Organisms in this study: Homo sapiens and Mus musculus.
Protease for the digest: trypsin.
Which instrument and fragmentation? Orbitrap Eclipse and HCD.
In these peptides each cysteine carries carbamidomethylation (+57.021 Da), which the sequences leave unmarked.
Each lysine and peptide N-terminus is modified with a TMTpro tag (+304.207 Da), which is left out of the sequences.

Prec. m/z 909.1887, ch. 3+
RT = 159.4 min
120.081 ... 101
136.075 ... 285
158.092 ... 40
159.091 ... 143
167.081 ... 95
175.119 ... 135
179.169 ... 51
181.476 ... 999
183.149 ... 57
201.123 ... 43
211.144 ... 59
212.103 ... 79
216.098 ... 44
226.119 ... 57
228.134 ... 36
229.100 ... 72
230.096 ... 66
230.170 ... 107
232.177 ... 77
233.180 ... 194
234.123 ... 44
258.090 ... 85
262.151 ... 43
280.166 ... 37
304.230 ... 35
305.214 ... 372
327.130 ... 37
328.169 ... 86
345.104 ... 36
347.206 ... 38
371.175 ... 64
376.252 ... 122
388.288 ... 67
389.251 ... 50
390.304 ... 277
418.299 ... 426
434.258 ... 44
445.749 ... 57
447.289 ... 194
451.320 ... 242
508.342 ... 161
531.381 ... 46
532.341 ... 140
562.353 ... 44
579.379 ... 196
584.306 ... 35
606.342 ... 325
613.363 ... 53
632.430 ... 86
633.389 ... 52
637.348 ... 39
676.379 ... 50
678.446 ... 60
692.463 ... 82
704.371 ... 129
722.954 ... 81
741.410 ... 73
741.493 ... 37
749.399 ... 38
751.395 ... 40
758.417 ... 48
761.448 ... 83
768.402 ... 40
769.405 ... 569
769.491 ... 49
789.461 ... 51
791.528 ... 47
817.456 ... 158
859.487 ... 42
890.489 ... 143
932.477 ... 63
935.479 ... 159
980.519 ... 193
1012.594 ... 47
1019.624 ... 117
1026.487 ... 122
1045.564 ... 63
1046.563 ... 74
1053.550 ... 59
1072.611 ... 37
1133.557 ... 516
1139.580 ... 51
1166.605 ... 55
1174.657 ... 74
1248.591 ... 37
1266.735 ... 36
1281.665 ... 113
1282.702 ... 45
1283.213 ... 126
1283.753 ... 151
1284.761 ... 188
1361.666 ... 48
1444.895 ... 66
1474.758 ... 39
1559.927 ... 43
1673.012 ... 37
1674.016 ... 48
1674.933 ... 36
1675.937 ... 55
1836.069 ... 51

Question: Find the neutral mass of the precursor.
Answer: 2724.544 Da, i.e. (m/z − 1.00728) × 3.

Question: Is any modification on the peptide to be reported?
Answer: No.

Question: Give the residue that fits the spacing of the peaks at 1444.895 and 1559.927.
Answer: Here the gap is 115.032, a match for aspartate (D) with its residue mass of 115.027.

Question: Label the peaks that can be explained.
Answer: 451.320 y1 +K, 508.342 y2 +G, 579.379 y3 +A, 692.463 y4 +L, 791.528 y5 +V, 1019.624 y7 +PM, 1444.895 y11, 722.954 y11^2+, 1559.927 y12 +D, 1673.012 y13 +L, 1836.069 y14 +Y, 418.299 b1 +I, 532.341 b2 +N, 633.389 b3 +T, 761.448 b4 +Q, 890.489 b5 +E, 1053.550 b6 +Y, 1281.665 b8 +LD, 562.353 y3-NH3, 390.304 a1, 328.169 int(PMV), 136.075 imm. Y, 305.214 tag ion, 1674.016 y13 M+1

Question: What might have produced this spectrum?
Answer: INTQEYLDVLGRPMVLAGK (0.99)

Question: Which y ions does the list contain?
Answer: y1, y2, y3, y4, y5, y7, y11, y12, y13 and y14.

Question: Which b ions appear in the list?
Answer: b1, b2, b3, b4, b5, b6 and b8.

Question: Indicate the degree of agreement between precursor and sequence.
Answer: Calculated m/z: 909.1904; error: -1.9 ppm.

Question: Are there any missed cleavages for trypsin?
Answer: It has none.